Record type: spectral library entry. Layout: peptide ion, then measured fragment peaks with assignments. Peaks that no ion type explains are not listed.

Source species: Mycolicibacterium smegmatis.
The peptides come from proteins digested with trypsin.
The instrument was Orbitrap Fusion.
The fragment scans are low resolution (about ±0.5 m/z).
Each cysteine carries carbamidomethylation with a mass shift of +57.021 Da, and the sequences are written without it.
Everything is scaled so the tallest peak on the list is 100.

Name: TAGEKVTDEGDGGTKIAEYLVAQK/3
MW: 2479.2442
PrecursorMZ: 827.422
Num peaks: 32
129.1 100 y1-H2O
136.1 17 imm Y
145.1 29 a2
147.1 27 y1
173.1 22 b2
202.2 8 a3
230.1 24 b3
257.2 17 y2-H2O
258.2 27 y2-NH3
275.2 19 y2
329.2 7 y3-NH3
346.3 45 y3
359.2 12 b4
445.4 14 y4
487.3 14 b5
558.5 14 y5
568.3 11 b6-H2O
586.3 21 b6
587.3 9 b6 iso1
708.3 8 y20+++
721.4 8 y6
880.7 14 b18++
921.6 32 y8
922.7 10 y8 iso1
948.2 33 y18++
998.0 31 y19++
1018.8 15 b20++
1034.7 12 y9
1061.9 15 y20++
1103.5 8 b11
1318.6 9 b14
1320.6 7 y12
P(correct): 99%

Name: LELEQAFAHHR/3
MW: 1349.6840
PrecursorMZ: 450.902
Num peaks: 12
120.2 14 imm F
175.1 66 y1
215.2 51 a2
225.1 13 b2-H2O or y3++
243.2 19 b2
294.1 17 y2-H2O
312.2 100 y2
498.3 12 y8++
667.3 24 y5
684.4 15 b6
738.5 26 y6
866.4 17 y7
P(correct): 99%

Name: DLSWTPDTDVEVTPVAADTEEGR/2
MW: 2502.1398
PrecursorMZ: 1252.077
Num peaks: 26
159.1 76 imm W
175.1 19 y1
201.2 27 a2
211.1 12 b2-H2O
229.2 32 b2
232.1 17 y2
288.1 17 a3
298.1 18 b3-H2O
316.2 24 b3
361.3 13 y3
484.2 30 b4-H2O
490.2 11 y4
575.2 13 a5
585.3 14 b5-H2O
591.4 48 y5
603.4 14 b5
706.2 19 y6
777.4 24 y7
848.4 27 y8
947.4 12 y9
1044.5 100 y10
1045.5 38 y10 iso1
1145.5 88 y11
1146.5 14 y11 iso1
1244.6 29 y12
1373.8 25 y13
P(correct): 99%

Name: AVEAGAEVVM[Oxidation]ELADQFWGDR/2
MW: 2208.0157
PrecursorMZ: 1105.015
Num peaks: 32
143.1 42 a2
171.1 50 b2
175.1 66 y1
300.2 47 b3
329.2 51 y3-H2O
347.1 57 y3
371.1 26 b4
400.2 43 a5
410.2 16 b5-H2O
428.2 45 b5
471.3 21 a6
482.2 18 b6-NH3
499.2 47 b6
533.3 55 y4
534.2 17 y4 iso1
600.3 16 a7
628.3 69 b7
629.3 15 b7 iso1
663.3 17 y5-NH3
680.3 45 y5
727.3 35 b8
791.3 15 y13++ or y6-NH3
808.4 100 y6
809.3 20 y6 iso1
923.4 62 y7
994.5 68 y8
995.4 34 y8 iso1
1107.5 45 y9
1108.6 14 y9 iso1
1236.5 32 y10
1237.5 15 y10 iso1
1383.5 18 y11
P(correct): 99%

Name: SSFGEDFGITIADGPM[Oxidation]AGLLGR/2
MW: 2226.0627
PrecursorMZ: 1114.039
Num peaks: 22
120.3 43 imm F
175.2 35 y1 or b2
232.2 47 y2
304.2 25 b3-H2O
345.2 41 y3
490.1 26 b5-H2O
515.4 23 y5
586.5 26 y6
605.3 30 b6-H2O
623.3 23 b6
770.5 16 b7
809.3 41 b8-H2O
827.4 26 b8
887.4 100 y9
1002.5 22 y10
1073.6 69 y11
1074.6 54 y11 iso1
1186.7 41 y12
1187.6 22 y12 iso1
1287.8 72 y13
1288.7 44 y13 iso1
1457.8 25 y15
P(correct): 99%

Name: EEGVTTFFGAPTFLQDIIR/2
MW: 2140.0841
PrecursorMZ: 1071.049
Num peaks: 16
175.0 44 y1
288.2 20 y2
316.1 26 b3
401.2 35 y3
415.2 19 b4
498.2 20 b5-H2O
516.3 27 b5 or y4
644.4 22 y5
757.4 19 y6
1011.5 27 a10
1102.6 100 y9
1173.7 21 y10
1230.7 78 y11
1231.7 69 y11 iso1
1377.7 42 y12
1378.8 44 y12 iso1
P(correct): 99%